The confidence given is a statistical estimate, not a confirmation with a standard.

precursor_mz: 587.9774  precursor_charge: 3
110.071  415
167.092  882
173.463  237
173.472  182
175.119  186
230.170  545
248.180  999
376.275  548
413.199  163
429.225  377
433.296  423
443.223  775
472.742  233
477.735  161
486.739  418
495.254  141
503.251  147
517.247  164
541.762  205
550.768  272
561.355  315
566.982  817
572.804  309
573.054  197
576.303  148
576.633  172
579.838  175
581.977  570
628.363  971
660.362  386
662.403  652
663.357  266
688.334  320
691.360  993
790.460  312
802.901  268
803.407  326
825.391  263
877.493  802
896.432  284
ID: [TMT6plex]-FANEH[Carbamidomethyl]SQTQGK[TMT6plex]
Confidence: very likely
Formula: C70[13C]8H122N20[15N]2O24
Monoisotopic mass: 1760.9211 Da
Share of listed intensity explained: 46%
Backbone bonds with an ion: 7 of 10
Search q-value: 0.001
Protein match: hydroxyacylglutathione hydrolase (CTHT_0066070, G0SGE8)
Observed mass: 1760.910 Da
Peak identities:
376.275 y1
433.296 y2
561.355 y3
662.403 y4
790.460 y5
877.493 y6
691.360 b4
443.223 b5^2
486.739 b6^2
550.768 b7^2
477.735 b6-H2O^2
541.762 b7-H2O^2
581.977 precursor-H2O^3
110.071 Imm-H
230.170 whole tag

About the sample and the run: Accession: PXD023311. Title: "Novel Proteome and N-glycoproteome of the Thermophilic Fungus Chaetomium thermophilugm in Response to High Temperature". This sample is of Thermochaetoides thermophila origin. Experimental condition: strain: CGMCC 3.17990; material: mycelium; medium: CCM medium; time: 3 days growth; temperature: 30, 50 and 55 °C mixed in one TMT set; fraction: 1. Enzyme used for proteolysis: trypsin. Tandem mass spectra were obtained on Q Exactive Plus by means of HCD fragmentation.